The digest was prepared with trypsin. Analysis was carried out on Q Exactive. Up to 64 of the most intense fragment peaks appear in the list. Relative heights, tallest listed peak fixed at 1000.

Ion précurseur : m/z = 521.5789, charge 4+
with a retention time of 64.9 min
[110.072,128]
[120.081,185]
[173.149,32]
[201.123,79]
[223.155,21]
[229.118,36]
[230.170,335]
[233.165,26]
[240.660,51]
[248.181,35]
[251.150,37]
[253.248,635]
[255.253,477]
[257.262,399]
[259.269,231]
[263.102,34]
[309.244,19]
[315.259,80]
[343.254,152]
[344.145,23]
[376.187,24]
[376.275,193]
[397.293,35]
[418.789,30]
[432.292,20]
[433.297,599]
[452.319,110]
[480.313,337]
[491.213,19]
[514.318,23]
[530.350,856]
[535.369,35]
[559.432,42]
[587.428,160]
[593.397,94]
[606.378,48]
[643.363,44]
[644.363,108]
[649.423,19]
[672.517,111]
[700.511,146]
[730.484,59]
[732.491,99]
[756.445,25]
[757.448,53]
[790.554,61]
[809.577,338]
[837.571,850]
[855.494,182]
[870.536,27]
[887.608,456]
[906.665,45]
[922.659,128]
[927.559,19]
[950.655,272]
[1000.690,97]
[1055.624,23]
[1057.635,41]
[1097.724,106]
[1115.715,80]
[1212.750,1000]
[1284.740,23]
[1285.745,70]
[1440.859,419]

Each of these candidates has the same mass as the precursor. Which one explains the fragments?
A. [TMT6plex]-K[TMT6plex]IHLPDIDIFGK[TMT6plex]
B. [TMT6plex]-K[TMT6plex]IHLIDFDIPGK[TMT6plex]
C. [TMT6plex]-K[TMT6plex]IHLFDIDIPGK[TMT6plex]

Answer: C

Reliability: very high, 99%
Fragment assignments: 1212.750 (b6), 530.350 (y3), 837.571 (b3), 433.297 (y2), 1440.859 (b8), 809.577 (a3), 230.170 (intact tag), 950.655 (b4), 376.275 (y1), 120.081 (imm. F), 587.428 (b1), 700.511 (b2), 110.072 (imm. H), 922.659 (a4), 672.517 (a2), 1097.724 (b5), 201.123 (int DI-CO), 559.432 (a1), 251.150 (int IH), 229.118 (int DI), 263.102 (int FD), 376.187 (int LFD), 344.145 (int DID), 223.155 (int IH-CO), 491.213 (int FDID)